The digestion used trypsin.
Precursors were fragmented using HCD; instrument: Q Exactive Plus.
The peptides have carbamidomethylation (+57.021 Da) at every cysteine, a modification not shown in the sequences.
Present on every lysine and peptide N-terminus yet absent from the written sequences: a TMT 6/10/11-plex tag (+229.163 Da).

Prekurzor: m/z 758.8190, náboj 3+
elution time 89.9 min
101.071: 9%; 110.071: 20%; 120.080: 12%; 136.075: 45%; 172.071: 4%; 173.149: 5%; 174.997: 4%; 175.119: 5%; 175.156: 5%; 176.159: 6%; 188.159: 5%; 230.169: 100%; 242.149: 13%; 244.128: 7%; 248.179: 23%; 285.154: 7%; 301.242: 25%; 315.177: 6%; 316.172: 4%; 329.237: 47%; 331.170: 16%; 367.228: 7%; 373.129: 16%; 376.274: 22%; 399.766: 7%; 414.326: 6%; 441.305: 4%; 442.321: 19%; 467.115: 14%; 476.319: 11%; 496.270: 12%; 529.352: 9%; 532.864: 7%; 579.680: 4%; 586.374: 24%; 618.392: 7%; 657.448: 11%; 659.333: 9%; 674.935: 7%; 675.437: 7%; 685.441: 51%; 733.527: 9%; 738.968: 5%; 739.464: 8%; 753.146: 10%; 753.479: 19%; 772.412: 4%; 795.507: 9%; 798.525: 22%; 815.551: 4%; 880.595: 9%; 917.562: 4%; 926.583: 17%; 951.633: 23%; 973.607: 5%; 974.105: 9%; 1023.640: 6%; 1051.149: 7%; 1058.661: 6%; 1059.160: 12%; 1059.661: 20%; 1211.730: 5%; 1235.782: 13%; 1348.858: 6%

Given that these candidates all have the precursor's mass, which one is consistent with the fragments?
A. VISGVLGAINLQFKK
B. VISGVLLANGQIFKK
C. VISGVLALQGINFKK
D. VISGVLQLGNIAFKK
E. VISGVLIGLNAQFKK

Best fit: D
The counts of b and y ions that match are 17 for A, 12 for B, 12 for C, 20 for D and 12 for E.

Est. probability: 99%
Matched peaks:
whole tag 230.169
b5 685.441
b1 329.237
a1 301.242
b4 586.374
y4 951.633
y1 376.274
b6 798.525
b2 442.321
prec-NH3(3+) iso1 753.479
b7 926.583
int. LQ 242.149
y7 1235.782
imm F 120.080
a5 657.448
y4(2+) 476.319
prec-NH3(3+) 753.146
y10(2+) 795.507
y3 880.595
y2 733.527
b3 529.352
imm Q 101.071
y14(2+) iso1 974.105
y9(2+) iso1 739.464
y7(2+) 618.392
y5(2+) 532.864
y8(2+) iso1 675.437
y8(2+) 674.935
int. LGN 285.154
int. SGV 244.128
a2 414.326
y8 1348.858
y14(2+) 973.607
y9(2+) 738.968
int. GN 172.071